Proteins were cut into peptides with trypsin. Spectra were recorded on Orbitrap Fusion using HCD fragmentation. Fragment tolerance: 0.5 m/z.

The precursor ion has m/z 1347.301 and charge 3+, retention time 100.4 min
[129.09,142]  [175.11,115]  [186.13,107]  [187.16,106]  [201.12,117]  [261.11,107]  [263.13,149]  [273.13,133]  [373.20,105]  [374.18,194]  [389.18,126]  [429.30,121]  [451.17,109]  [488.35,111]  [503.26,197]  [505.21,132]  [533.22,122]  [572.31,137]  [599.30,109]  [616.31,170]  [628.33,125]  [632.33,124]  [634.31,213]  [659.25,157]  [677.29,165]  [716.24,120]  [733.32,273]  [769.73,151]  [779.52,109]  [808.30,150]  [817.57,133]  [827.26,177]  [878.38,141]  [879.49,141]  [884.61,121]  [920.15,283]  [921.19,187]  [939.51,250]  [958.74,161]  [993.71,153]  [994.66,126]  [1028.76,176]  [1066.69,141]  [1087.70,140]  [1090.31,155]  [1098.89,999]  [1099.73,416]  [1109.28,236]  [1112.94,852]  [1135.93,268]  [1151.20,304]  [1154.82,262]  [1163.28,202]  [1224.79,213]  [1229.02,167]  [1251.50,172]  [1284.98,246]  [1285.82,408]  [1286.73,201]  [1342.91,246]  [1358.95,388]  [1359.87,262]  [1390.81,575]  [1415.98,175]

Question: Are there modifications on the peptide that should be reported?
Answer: Modifications to report: none.

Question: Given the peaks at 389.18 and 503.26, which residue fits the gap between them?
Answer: Subtraction gives 114.08, which matches the residue mass of asparagine (N) (114.04).

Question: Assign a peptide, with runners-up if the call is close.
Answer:
#1 TSGQMEVYDAELFNMQPLFADDAIEREPPLENQNK (confident)

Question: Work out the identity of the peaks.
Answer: {"y2": 261.11, "y3": 389.18, "y4": 503.26, "y5": 632.33, "y6++": 373.20, "y8": 939.51, "y10": 1224.79, "y15++": 884.61, "y16++": 920.15, "y17++": 993.71, "y19++": 1098.89, "y23++": 1358.95, "b4": 374.18, "b5": 505.21, "b6": 634.31, "b7": 733.32, "y1-H2O": 129.09, "b6-H2O": 616.31, "b8-H2O": 878.38, "y33+++ or y22++": 1284.98}